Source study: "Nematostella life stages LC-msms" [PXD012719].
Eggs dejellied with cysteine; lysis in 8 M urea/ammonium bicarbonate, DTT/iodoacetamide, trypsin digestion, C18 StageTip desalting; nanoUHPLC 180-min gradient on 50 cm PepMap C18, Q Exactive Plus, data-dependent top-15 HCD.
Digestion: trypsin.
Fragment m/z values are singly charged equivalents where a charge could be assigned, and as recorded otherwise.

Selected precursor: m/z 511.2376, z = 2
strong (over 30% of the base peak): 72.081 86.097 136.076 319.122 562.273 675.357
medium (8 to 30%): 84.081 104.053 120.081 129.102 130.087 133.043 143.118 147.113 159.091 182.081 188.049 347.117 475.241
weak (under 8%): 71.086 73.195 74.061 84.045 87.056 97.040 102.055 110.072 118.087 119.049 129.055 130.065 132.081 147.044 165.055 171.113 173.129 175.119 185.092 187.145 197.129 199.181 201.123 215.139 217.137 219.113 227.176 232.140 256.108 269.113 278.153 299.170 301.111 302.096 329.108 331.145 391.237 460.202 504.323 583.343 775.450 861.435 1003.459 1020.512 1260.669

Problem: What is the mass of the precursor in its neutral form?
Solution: A neutral mass of 1020.461 Da follows from (m/z − 1.00728) × 2.

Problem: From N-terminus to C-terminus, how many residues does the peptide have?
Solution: 8 amino acid residues.

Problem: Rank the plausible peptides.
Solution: C[Carbamidomethyl]WISGWGR (confidence 0.99)

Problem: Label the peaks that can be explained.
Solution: 86.097 immonium L/I | 319.122 a2 | 675.357 y6 | 562.273 y5 | 347.117 b2 | 133.043 a1 | 475.241 y4 | 159.091 immonium W | 175.119 y1 | 201.123 int. IS | 861.435 y7 | 329.108 b2-H2O | 173.129 int. IS-CO | 460.202 b3 | 232.140 y2